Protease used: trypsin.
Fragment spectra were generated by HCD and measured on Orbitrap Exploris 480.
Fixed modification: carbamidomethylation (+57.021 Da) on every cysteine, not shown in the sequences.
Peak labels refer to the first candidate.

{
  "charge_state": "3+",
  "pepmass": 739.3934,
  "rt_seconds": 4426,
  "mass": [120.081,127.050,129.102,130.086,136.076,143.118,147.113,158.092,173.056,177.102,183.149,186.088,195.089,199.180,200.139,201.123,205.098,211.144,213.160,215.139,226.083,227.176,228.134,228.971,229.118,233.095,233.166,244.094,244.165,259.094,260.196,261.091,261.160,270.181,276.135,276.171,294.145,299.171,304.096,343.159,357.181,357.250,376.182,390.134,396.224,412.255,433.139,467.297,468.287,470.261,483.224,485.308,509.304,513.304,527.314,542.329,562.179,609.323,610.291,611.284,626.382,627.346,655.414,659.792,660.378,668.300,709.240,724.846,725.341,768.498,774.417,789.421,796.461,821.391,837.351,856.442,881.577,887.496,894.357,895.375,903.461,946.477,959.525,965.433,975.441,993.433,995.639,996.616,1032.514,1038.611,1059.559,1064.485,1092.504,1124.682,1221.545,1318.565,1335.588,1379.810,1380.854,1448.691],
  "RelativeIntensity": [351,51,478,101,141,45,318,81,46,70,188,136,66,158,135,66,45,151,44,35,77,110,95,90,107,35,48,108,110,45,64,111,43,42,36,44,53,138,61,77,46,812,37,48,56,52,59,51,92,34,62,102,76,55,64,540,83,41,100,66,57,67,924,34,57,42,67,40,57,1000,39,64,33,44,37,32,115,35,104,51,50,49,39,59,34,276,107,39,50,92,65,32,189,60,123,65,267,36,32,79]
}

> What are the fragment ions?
[(147.113, "y(1) +K"), (260.196, "y(2) +I"), (357.250, "y(3) +P"), (485.308, "y(4) +Q"), (542.329, "y(5) +G"), (655.414, "y(6) +I"), (768.498, "y(7) +I"), (881.577, "y(8) +I"), (995.639, "y(9) +N"), (1124.682, "y(10) +E"), (1379.810, "y(13) +GVV"), (173.056, "b(2) +GD"), (304.096, "b(3) +M"), (433.139, "b(4) +E"), (562.179, "b(5) +E"), (709.240, "b(6) +F"), (837.351, "b(7) +K"), (894.357, "b(8) +G"), (993.433, "b(9) +V"), (1092.504, "b(10) +V"), (1221.545, "b(11) +E"), (611.284, "b(11)(2+)"), (1335.588, "b(12) +N"), (668.300, "b(12)(2+)"), (1448.691, "b(13) +I"), (724.846, "b(13)(2+)"), (129.102, "y(1)-H2O"), (130.086, "y(1)-NH3"), (467.297, "y(4)-H2O"), (468.287, "y(4)-NH3"), (975.441, "b(9)-H2O"), (1318.565, "b(12)-NH3"), (659.792, "b(12)-NH3(2+)"), (965.433, "a(9)"), (158.092, "int GQ-CO"), (183.149, "int PI-CO"), (186.088, "int GQ"), (199.180, "int II-CO"), (200.139, "int NI-CO"), (201.123, "int VE-CO"), (211.144, "int PI"), (226.083, "int EN-H2O"), (227.176, "int II"), (228.134, "int NI"), (229.118, "int VE"), (233.095, "int ME-CO"), (244.094, "int EN"), (259.094, "int EE"), (261.091, "int ME"), (276.171, "int FK"), (299.171, "int IGQ"), (343.159, "int VEN"), (390.134, "int MEE"), (396.224, "int IGQP"), (412.255, "int IIGQ"), (470.261, "int ENII"), (120.081, "imm(F)")]

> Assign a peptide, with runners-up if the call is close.
#1 GDMEEFKGVVENIIIGQPIK (confidence 99%)

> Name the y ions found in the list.
y1, y2, y3, y4, y5, y6, y7, y8, y9, y10 and y13.

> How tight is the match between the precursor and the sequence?
Referenced to the computed m/z of 739.3926, the error is +1.1 ppm.

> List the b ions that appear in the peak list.
b2, b3, b4, b5, b6, b7, b8, b9, b10, b11, b12 and b13.

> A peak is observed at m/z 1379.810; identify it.
At m/z 1379.810 the ion is y(13), which denotes the last 13 residues (GVVENIIIGQPIK), charge 1+.